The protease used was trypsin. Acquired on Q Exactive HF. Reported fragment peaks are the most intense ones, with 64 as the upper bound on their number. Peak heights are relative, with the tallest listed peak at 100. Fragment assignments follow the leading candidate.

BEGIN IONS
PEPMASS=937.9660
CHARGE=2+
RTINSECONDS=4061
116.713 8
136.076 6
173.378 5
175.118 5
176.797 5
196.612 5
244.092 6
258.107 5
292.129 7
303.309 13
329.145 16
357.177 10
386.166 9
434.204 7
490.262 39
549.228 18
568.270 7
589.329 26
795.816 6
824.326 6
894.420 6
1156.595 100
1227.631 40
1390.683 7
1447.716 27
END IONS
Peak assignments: y5 = 490.262, y6 = 589.329, y11 = 1156.595, y12 = 1227.631, y13 = 1390.683, y14 = 1447.716, b4 = 357.177, internal-DAG = 244.092, internal-AGY = 292.129, internal-PNDLQ = 568.270, immonium Y = 136.076
Assignment: AAVDAGYAPNDLQVGQTGK (0.90)
Formula: C80H127N23O29
Calculated mass: 1873.9170 Da
Precursor error: +0.2 ppm
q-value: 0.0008
Order taken from the database: A1-D4, P9-Q13, G15-K19